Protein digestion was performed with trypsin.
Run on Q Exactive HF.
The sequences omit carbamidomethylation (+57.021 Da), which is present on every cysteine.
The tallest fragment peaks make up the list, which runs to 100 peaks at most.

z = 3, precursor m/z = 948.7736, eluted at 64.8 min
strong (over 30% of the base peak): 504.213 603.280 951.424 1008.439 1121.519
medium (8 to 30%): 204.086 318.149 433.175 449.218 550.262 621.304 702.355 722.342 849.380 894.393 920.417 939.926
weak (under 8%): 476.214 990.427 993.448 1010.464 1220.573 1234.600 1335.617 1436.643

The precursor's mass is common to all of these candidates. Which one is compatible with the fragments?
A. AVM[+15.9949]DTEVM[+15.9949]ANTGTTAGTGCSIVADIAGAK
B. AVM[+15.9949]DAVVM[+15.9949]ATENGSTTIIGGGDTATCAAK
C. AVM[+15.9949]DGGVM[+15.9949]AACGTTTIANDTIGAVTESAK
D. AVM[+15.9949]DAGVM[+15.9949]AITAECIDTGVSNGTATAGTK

Select B (AVM[+15.9949]DAVVM[+15.9949]ATENGSTTIIGGGDTATCAAK).

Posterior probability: 99%
Explained peaks: [(318.149, "b3"), (433.175, "b4"), (449.218, "y4"), (476.214, "y10++"), (504.213, "b5"), (550.262, "y5"), (603.280, "b6"), (621.304, "y6"), (702.355, "b7"), (722.342, "y7"), (849.380, "b8"), (894.393, "y9"), (920.417, "b9"), (951.424, "y10"), (990.427, "y11-H2O"), (1008.439, "y11"), (1121.519, "y12"), (1234.600, "y13")]